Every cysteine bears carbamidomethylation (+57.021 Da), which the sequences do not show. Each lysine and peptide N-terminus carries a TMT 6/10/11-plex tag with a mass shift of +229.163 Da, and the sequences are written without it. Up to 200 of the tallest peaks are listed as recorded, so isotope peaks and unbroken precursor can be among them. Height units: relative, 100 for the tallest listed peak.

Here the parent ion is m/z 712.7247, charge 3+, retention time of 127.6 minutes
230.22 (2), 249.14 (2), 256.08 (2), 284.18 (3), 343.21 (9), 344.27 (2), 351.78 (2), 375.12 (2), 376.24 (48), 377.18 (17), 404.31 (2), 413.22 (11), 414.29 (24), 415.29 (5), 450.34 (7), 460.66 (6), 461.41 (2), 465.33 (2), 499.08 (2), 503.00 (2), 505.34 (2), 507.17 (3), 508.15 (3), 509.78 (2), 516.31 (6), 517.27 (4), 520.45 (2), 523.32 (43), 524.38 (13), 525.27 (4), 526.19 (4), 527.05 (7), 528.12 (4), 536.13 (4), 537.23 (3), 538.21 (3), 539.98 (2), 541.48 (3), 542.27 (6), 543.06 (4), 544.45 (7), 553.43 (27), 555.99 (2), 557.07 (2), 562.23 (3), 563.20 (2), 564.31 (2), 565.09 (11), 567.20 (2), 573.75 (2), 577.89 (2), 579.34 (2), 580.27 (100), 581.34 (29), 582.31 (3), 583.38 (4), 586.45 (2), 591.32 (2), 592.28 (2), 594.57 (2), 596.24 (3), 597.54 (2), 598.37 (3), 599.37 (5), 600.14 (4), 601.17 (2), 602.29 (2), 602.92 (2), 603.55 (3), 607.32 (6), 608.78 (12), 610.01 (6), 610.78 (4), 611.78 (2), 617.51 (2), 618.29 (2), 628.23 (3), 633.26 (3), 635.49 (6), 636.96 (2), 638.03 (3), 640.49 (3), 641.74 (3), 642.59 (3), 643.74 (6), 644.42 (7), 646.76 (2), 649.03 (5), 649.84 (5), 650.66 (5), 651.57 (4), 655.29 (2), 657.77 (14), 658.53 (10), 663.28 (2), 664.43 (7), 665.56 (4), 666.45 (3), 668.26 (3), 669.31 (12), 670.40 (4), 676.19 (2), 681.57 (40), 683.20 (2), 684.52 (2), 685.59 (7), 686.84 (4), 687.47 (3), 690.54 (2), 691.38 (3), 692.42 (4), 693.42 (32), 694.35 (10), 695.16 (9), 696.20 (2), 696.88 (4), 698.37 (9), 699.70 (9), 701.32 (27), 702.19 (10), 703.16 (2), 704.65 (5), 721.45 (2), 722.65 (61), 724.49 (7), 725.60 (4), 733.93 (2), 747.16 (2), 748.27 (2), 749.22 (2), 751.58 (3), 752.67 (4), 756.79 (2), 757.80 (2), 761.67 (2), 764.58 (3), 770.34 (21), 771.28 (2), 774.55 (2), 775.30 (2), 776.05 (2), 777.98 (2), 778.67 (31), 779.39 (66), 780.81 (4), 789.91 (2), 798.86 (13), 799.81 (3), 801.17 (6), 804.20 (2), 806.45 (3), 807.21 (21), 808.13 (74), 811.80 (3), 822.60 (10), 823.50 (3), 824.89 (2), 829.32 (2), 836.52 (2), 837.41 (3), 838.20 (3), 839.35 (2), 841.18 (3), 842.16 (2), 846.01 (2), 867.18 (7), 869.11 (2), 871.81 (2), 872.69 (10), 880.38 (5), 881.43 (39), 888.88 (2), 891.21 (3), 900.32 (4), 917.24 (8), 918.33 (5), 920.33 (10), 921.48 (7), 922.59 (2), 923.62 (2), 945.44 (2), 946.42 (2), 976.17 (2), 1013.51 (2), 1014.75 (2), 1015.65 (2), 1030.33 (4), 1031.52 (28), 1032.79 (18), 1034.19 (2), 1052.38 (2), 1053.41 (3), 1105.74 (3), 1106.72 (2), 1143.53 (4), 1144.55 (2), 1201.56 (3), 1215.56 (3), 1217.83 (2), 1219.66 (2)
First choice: IAPSATM[Oxidation]NPWELGFK (confidence 0.99)
Modifications: oxidation on M7
Precursor mass error: +1.5 ppm
Share of listed intensity explained: 46%
Cleavages seen: 12 of 14
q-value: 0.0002
From protein: ornithine decarboxylase (PAPYR_3205, A0ABQ8UN30)
Measured neutral mass: 2135.152 Da
Order taken from the database: P3-S4, T6-M7
Peak annotations:
m/z 343.21: b(1)
m/z 376.24: y(1)
m/z 377.18: y(1) isotope
m/z 414.29: b(2)
m/z 415.29: b(2) isotope
m/z 523.32: y(2)
m/z 524.38: y(2) isotope
m/z 553.43: y(7)++
m/z 565.09: b(9)++
m/z 580.27: y(3)
m/z 581.34: y(3) isotope
m/z 598.37: b(4)
m/z 657.77: b(10)++
m/z 669.31: b(5)
m/z 670.40: b(5) isotope
m/z 693.42: y(4)
m/z 694.35: y(4) isotope
m/z 722.65: b(11)++
m/z 770.34: b(6) or y(11)++
m/z 779.39: b(12)++
m/z 798.86: b(13)-H2O++ or b(13)-NH3++
m/z 807.21: b(13)++
m/z 822.60: y(5)
m/z 823.50: y(5) isotope
m/z 881.43: b(14)++
m/z 1031.52: b(8)
m/z 1219.66: y(8)

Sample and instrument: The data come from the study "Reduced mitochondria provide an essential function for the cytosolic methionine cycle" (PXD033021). Sample species: Paratrimastix pyriformis. Recorded for this sample: material: cells; tmt channels: differential centrifugation subcellular fractions (LOPIT). Digestion of the proteins employed trypsin. Instrument used: Orbitrap Fusion. Fragmentation used: CID. Fragment tolerance: 0.5 m/z.